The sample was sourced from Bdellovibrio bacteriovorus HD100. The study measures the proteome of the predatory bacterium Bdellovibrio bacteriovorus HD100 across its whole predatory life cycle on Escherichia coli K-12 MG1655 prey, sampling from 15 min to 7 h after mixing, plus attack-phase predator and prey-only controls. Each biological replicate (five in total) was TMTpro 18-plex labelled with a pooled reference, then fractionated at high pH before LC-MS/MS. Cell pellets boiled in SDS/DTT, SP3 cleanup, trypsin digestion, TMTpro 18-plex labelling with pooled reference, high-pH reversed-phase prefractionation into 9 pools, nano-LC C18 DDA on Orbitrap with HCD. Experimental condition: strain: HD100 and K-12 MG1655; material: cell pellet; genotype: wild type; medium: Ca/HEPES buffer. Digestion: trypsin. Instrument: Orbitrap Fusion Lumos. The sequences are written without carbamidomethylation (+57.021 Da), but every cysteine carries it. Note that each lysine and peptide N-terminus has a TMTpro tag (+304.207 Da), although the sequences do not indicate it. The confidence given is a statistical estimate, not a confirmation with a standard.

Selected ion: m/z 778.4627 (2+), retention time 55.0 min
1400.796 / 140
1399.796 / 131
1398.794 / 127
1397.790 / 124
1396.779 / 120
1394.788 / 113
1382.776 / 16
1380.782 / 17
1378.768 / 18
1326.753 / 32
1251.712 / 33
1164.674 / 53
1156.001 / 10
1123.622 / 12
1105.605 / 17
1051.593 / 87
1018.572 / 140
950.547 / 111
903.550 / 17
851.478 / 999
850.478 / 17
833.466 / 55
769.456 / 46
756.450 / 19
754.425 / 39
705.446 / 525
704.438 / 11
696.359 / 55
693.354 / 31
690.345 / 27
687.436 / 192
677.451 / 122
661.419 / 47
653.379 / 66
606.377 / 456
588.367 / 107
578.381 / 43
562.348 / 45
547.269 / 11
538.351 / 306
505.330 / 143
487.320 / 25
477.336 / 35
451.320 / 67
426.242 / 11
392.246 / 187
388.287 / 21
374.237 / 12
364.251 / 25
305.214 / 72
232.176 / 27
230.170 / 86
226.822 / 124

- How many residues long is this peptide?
  Number of residues: 9.

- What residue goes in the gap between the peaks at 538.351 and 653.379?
  With a residue mass of 115.027, aspartate (D) matches the gap of 115.028.

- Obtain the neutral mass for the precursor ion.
  Neutral mass = 2 × (m/z − 1.00728) = 1554.911 Da.

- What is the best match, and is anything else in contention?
  SLTVPTDSK, 99%

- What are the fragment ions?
  y5	851.478
b4	705.446
b3	606.377
y2	538.351
b4-H2O	687.436
b1	392.246
b2	505.330
b7	1018.572
a4	677.451
y6	950.547
b3-H2O	588.367
y7	1051.593
tag ion	305.214
y1	451.320
y3	653.379
y5-H2O	833.466
y8	1164.674
parent-H2O²⁺	769.456
a3	578.381
y4	754.425
a2	477.336
b2-H2O	487.320
a1	364.251
b6	903.550
b8	1105.605
y5²⁺	426.242

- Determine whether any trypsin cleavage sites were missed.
  No missed cleavages.